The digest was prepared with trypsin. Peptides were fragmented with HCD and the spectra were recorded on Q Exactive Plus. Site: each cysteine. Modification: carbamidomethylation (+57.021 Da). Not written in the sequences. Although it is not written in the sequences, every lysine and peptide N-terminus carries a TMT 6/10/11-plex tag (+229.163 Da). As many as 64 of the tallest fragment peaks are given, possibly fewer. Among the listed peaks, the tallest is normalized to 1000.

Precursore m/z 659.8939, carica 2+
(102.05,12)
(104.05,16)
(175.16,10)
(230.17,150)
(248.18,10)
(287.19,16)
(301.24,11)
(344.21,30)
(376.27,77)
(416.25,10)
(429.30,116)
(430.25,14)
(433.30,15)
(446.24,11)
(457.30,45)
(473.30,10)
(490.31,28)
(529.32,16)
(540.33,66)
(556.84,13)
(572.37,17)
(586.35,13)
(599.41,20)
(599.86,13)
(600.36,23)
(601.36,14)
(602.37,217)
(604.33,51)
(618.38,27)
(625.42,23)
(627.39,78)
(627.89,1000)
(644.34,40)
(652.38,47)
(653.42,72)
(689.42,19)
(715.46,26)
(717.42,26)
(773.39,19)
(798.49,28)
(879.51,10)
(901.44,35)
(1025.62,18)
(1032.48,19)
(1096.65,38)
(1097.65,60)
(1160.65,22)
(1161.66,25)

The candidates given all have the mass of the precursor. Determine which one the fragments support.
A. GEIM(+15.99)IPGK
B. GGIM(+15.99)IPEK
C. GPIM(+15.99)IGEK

It is B, GGIM(+15.99)IPEK.

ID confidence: 99%
What each peak is:
ion	m/z
imm. E	102.05
imm. M	104.05
intact tag	230.17
b1	287.19
b2	344.21
y1	376.27
a3	429.30
b3	457.30
b4-CH4SO	540.33
y3	602.37
b4	604.33
precursor-CH4SO++	627.89
b5-CH4SO	653.42
a5	689.42
y4	715.46
b5	717.42
y5-CH4SO	798.49
b7-CH4SO	879.51